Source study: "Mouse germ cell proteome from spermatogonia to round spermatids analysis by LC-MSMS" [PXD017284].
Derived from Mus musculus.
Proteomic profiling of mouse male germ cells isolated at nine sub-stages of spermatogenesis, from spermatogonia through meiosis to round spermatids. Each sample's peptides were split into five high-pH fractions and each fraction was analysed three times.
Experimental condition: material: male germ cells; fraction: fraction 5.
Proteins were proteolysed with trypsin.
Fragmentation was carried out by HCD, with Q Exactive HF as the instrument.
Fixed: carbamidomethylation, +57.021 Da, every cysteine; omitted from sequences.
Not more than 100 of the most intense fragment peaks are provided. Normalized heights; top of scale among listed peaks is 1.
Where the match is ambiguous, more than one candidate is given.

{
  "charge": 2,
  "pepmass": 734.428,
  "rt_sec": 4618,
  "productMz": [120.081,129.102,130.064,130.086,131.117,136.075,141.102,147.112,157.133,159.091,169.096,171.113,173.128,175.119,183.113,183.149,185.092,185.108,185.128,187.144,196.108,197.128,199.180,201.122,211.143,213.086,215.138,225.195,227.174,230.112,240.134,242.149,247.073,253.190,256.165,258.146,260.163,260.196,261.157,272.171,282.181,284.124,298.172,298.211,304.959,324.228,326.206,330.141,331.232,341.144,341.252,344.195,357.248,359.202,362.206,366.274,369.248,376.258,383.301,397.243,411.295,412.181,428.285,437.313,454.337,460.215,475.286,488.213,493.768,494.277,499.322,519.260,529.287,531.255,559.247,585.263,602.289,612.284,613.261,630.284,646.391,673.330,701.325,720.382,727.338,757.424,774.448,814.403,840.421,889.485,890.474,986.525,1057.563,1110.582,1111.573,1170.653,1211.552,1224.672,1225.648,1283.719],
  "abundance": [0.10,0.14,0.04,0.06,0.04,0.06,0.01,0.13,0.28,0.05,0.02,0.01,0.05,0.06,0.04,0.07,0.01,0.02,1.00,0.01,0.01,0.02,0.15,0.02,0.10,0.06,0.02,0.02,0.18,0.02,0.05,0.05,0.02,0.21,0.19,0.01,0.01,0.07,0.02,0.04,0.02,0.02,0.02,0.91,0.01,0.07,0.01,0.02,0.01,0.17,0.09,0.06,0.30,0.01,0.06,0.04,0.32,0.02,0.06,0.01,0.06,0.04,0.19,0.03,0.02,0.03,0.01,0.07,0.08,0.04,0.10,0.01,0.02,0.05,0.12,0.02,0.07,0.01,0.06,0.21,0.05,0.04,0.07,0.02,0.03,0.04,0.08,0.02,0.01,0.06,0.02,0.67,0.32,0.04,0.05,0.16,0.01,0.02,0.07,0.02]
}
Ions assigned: 147.11 (y1), 260.20 (y2), 357.25 (y3), 428.29 (y4), 499.32 (y5), 646.39 (y6), 774.45 (y7), 986.53 (y9), 493.77 (y9++), 1057.56 (y10), 529.29 (y10++), 1170.65 (y11), 185.13 (b2), 298.21 (b3), 411.30 (b4), 129.10 (y1-H2O), 130.09 (y1-NH3), 757.42 (y7-NH3), 157.13 (a2), 383.30 (a4), 141.10 (internal-AP-CO), 169.10 (internal-AP), 183.15 (internal-PL-CO), 185.09 (internal-PD-CO), 199.18 (internal-LL-CO), 211.14 (internal-PL), 213.09 (internal-PD), 227.17 (internal-LL), 240.13 (internal-AAP), 282.18 (internal-LAP), 284.12 (internal-APD), 341.14 (internal-PDQ), 369.25 (internal-ALLA), 412.18 (internal-APDQ), 488.21 (internal-PDQF), 559.25 (internal-PDQFA), 630.28 (internal-PDQFAA), 120.08 (immonium F)
Leading candidate: IALLAPDQFAAPLK
Probability correct: 99%
PTMs: none; Protein match: Sister chromatid cohesion protein PDS5 homolog B (Pds5b, Q4VA53); Protein's organism: Mus musculus; Observed mass: 1466.841 Da; Stretches of unproven order: I1-A2, P6-D7